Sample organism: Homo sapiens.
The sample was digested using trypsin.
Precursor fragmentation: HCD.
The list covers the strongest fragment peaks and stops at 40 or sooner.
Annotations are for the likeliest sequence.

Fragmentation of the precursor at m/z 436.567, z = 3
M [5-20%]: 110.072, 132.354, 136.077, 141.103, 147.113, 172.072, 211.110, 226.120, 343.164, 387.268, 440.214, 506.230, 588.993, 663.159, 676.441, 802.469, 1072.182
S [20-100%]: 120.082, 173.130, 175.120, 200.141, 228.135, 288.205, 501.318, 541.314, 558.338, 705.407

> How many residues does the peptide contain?
Length: 11 residues.

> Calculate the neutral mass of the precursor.
1306.679 Da, the result of (m/z minus 1.00728) times 3.

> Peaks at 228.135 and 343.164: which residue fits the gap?
The residue mass of aspartate (D) is 115.027, which matches the gap of 115.029.

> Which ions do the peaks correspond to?
120.082 = Imm-F, 136.077 = Imm-Y, 172.072 = GN internal, 175.120 = y1, 200.141 = a2, 211.110 = b2-NH3, 228.135 = b2, 288.205 = y2, 343.164 = b3, 501.318 = y4, 506.230 = b4, 541.314 = y5-NH3, 558.338 = y5, 705.407 = y6, 802.469 = y7

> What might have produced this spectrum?
1. NLDYPFGNVLR (confidence 99%)

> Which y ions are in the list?
y1, y2, y4, y5, y6 and y7.

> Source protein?
N-acylethanolamine-hydrolyzing acid amidase (NAAA, Q02083), residues 143 to 153.

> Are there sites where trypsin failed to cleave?
No missed sites.

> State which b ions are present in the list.
b2, b3 and b4.